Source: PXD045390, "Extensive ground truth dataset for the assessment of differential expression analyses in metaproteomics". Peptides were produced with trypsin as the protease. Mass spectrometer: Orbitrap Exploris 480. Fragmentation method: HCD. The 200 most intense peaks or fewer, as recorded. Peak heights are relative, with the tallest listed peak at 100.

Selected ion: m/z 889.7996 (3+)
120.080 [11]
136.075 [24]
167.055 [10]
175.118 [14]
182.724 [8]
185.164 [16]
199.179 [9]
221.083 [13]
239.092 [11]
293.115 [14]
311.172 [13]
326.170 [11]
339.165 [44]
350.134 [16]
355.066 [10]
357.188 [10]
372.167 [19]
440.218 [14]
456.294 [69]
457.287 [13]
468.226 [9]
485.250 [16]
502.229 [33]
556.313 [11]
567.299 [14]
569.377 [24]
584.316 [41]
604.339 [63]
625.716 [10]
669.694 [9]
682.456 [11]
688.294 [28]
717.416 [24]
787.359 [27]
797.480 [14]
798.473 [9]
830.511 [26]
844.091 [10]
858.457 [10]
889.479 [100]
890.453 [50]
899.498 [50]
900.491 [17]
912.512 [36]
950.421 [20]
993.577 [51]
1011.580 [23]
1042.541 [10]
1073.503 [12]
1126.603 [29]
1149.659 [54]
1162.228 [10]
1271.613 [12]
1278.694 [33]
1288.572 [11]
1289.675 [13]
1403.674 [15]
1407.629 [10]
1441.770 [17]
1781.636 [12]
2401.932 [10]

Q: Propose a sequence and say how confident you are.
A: QGWLVPLDNLGANYDVDDLLPAIR 99%

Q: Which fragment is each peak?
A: [(175.118, "y1"), (456.294, "y4"), (569.377, "y5"), (682.456, "y6"), (797.480, "y7"), (912.512, "y8"), (1011.580, "y9"), (1126.603, "y10"), (1289.675, "y11"), (1042.541, "y19(2+)"), (372.167, "b3"), (485.250, "b4"), (584.316, "b5"), (993.577, "y9-18"), (468.226, "b4-17"), (567.299, "b5-17"), (326.170, "internal PLD"), (357.188, "internal GWL"), (136.075, "immonium Y")]

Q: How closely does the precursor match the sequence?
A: Error +2.5 ppm vs. calculated m/z 889.7974.

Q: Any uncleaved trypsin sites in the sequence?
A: No site was missed.

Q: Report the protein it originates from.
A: Mannitol-binding component of ABC transporter (mtlE, Q1MBH6, Rhizobium johnstonii), residues 95 to 118 (shared; other genes: 8).